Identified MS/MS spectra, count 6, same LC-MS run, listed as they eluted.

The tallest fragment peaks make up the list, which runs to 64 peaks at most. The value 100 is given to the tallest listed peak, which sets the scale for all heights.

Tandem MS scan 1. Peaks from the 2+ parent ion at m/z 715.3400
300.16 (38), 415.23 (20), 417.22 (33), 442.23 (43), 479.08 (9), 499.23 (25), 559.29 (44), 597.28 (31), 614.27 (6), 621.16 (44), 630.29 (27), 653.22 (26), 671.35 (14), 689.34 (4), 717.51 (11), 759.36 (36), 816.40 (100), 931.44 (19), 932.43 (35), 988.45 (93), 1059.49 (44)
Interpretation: VAEAAGDGAEAAGGQR (prob. 99%)
Elemental formula: C56H92N20O24; Precursor mass error: +4.3 ppm; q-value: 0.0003; Protein's organism: Chlamydomonas reinhardtii
Peak identities: 300.16 = b3, 417.22 = y4, 442.23 = b5, 559.29 = y6, 614.27 = b7, 630.29 = y14++, 759.36 = y8, 816.40 = y9, 931.44 = y10, 988.45 = y11, 1059.49 = y12

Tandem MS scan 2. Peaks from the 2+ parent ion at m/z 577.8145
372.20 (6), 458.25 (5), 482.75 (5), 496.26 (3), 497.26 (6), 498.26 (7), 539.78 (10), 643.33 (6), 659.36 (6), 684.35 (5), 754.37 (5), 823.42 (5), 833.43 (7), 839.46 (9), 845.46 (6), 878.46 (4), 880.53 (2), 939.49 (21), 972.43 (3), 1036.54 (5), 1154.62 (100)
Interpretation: SKTTQIWYK (prob. 90%)
Elemental formula: C54H83N13O15; Precursor mass error: +1.1 ppm; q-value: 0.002; Protein's organism: Chlamydomonas reinhardtii
Peak identities: 496.26 = y3, 659.36 = b6, 845.46 = b7, 939.49 = y7, 1154.62 = precursor

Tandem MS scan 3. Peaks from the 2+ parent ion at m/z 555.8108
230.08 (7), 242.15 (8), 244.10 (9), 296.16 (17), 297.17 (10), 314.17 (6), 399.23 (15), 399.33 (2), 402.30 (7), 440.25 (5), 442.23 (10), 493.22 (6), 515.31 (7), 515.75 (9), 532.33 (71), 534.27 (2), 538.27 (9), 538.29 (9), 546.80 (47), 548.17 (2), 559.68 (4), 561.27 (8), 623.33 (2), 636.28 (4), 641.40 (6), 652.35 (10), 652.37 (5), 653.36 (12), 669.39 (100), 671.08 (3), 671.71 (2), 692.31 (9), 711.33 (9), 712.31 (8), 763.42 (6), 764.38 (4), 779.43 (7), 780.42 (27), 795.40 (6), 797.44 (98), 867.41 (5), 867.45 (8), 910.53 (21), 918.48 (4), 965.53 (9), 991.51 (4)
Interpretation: EAIQHMLIR (prob. 99%)
Elemental formula: C48H83N15O13S; Precursor mass error: +4.9 ppm
Peak identities: 296.16 = b3-H2O, 314.17 = b3, 399.23 = y6++, 442.23 = b4, 515.31 = y4-NH3, 532.33 = y4, 546.80 = precursor-H2O++, 561.27 = b5-H2O, 652.35 = y5-NH3, 669.39 = y5, 692.31 = b6-H2O, 780.42 = y6-NH3, 797.44 = y6, 910.53 = y7, 918.48 = b8-H2O

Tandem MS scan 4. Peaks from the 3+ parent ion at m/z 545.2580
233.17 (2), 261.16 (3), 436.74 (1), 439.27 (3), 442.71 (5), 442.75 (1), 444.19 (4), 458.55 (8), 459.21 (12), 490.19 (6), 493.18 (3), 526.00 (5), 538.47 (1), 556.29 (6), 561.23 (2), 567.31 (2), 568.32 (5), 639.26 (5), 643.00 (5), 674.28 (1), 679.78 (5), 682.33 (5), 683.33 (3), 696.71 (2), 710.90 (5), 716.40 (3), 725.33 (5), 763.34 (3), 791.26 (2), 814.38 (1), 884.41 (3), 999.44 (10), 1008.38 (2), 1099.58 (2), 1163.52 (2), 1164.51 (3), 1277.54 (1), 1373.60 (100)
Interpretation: FIPNYDAMDEYKK (prob. 90%)
Elemental formula: C75H108N16O23S; Precursor mass error: +1.7 ppm; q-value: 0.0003; Protein's organism: Chlamydomonas reinhardtii
Peak identities: 233.17 = a2, 261.16 = b2, 442.71 = y7++, 490.19 = internal PNYD, 567.31 = y4, 682.33 = y5, 884.41 = y7, 999.44 = y8, 1373.60 = y11

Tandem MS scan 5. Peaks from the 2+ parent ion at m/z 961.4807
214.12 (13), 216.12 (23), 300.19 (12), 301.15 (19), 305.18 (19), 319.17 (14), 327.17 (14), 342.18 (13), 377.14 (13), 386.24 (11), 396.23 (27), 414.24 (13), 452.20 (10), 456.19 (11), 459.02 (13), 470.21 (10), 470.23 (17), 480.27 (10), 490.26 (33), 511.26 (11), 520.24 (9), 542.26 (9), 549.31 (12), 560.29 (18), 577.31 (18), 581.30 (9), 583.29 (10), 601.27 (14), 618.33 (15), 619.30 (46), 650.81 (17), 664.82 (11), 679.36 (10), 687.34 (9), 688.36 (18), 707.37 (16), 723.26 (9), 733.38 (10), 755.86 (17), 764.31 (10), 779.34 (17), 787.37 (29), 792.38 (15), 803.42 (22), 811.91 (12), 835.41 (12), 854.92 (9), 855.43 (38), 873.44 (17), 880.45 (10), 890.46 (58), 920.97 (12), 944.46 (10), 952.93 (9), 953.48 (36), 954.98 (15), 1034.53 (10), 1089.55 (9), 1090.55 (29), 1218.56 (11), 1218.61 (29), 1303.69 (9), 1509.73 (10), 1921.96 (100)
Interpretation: NVSIYQQQASALEANASK (prob. 99%)
Elemental formula: C81H132N24O30; Precursor mass error: -3.8 ppm; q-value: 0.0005
Peak identities: 300.19 = internal VSI, 301.15 = b3, 305.18 = y3, 386.24 = a4, 396.23 = b4-H2O, 414.24 = b4, 490.26 = y5, 549.31 = a5, 577.31 = b5, 619.30 = y6, 664.82 = y13-NH3++, 687.34 = b6-H2O, 803.42 = y8, 854.92 = y16++, 873.44 = y9-NH3, 890.46 = y9, 944.46 = b8-NH3, 1089.55 = y11, 1303.69 = b12, 1921.96 = precursor

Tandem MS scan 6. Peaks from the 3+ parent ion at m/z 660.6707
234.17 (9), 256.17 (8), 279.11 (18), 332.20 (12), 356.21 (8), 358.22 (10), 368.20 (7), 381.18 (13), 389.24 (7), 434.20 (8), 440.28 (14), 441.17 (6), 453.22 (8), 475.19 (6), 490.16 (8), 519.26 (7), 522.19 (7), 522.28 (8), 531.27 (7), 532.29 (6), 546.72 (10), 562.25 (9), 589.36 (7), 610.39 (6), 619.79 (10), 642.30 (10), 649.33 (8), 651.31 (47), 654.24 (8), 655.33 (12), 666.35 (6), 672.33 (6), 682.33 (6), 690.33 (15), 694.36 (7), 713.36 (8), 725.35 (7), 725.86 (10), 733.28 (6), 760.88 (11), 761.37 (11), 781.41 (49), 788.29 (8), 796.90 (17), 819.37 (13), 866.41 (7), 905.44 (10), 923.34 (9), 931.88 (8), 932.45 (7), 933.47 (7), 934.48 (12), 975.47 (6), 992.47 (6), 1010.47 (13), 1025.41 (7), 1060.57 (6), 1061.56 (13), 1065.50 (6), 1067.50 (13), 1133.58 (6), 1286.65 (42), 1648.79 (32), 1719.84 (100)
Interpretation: LFAGAAYPEKLESYQHR (prob. 99%)
Elemental formula: C91H134N24O26; Precursor mass error: +0.1 ppm; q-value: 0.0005; Protein's organism: Chlamydomonas reinhardtii
Peak identities: 332.20 = b3, 672.33 = y5-H2O, 690.33 = y5, 694.36 = b7, 725.35 = y11++, 760.88 = y12++, 819.37 = y6, 932.45 = y7, 1060.57 = y8, 1286.65 = y10, 1648.79 = y14, 1719.84 = y15

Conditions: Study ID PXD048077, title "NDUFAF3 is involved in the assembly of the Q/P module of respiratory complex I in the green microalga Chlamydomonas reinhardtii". Taxonomy: Chlamydomonas reinhardtii. Recorded for this sample: material: purified mitochondria; extract: immunoprecipitation eluate. The enzyme used for digestion was trypsin. Mass spectrometer: Q Exactive.